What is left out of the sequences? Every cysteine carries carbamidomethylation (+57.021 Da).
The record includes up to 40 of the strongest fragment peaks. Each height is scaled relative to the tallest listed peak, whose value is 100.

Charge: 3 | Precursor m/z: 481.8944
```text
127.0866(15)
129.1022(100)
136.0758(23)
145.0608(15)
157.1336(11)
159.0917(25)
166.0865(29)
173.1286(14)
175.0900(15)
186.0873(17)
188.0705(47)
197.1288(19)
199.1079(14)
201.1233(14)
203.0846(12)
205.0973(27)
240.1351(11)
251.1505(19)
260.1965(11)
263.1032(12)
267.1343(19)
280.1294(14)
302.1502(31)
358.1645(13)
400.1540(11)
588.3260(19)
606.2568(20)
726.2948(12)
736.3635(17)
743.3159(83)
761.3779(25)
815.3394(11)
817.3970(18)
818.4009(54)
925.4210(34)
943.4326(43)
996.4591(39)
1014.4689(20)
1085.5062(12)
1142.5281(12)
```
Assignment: KCTTDHISAAGPW (99%)
Modifications: only the fixed ones
Monoisotopic mass: 1442.6612 Da
Error: +0.1 ppm
Share of listed intensity explained: 37%
Bonds covered: 7 of 12
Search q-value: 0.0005
Organism: Caenorhabditis elegans
Measured neutral mass: 1442.661 Da
Specificity: one end was not made by the enzyme
Stretches of unproven order: K1-D5, I7-S8
Labelled peaks: 159.0917 imm. W; 205.0973 y1; 302.1502 y2; 606.2568 b5; 726.2948 b6-NH3; 743.3159 b6; 925.4210 b8-H2O; 943.4326 b8; 996.4591 b9-H2O; 1014.4689 b9; 1085.5062 b10; 1142.5281 b11

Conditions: In terms of species, the sample is from Caenorhabditis elegans. Conditions of this sample: strain: syp-4::ha(ie29); gfp::cosa-1(meIs8); genotype: HA-tagged SYP-4, GFP-tagged COSA-1; material: meiotic nuclei from germline; time: young adult (48 hours after L1); medium: peptone-enriched nematode growth medium with E. coli OP50; treatment: bait: anti-HA antibody (SYP-4::HA); extract: anti-HA immunoprecipitation, in-gel digestion. The protease used was chymotrypsin.